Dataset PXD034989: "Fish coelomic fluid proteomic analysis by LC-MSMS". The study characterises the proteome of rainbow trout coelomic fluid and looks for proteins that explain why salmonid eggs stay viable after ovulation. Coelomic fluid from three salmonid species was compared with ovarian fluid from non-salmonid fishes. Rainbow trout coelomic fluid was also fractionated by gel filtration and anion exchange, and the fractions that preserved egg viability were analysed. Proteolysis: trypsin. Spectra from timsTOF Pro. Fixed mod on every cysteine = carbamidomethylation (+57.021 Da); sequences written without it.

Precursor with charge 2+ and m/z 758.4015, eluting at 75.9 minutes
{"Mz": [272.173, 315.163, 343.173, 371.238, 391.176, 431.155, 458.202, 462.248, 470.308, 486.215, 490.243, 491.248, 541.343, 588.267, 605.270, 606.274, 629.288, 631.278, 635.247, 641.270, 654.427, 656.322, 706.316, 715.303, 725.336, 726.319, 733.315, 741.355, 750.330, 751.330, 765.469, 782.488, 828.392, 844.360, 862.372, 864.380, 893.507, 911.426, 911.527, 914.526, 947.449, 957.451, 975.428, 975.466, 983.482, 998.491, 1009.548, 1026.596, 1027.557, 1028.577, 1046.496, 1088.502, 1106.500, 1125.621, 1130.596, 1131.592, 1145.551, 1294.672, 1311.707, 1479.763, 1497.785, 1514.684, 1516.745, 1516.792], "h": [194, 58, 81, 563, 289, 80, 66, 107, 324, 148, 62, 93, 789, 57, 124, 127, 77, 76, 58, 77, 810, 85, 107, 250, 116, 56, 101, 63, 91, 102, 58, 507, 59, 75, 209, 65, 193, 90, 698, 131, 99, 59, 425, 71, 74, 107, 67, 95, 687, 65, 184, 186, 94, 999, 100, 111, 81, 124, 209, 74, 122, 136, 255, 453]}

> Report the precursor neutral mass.
With 1.00728 as the proton mass, (m/z − 1.00728) × 2 = 1514.788 Da.

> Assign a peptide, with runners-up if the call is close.
FGWVDEQIAVVPR
ID confidence: 99%

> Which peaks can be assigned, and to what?
272.17  y2
343.17  GWV internal
371.24  y3
391.18  b3
458.20  GWVD internal
462.25  a4
470.31  y4
486.22  DEQI internal
490.24  b4
541.34  y5
605.27  b5
654.43  y6
765.47  y7-NH3
782.49  y7
844.36  b7-H2O
862.37  b7
911.53  y8
957.45  b8-H2O
975.47  b8
1046.50  b9
1125.62  y10
1145.55  b10
1294.67  y11-NH3
1311.71  y11

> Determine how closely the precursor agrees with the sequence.
Using the theoretical m/z of 758.4014, one obtains an error of +0.2 ppm.

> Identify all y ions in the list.
y2, y3, y4, y5, y6, y7, y8, y10 and y11.

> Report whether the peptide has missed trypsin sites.
No missed cleavages.

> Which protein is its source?
Lymphatic vessel endothelial hyaluronic acid receptor 1-like (LOC109071178, A0A9Q9V687, Cyprinus carpio), residues 86 to 98 (shared; other genes: 3).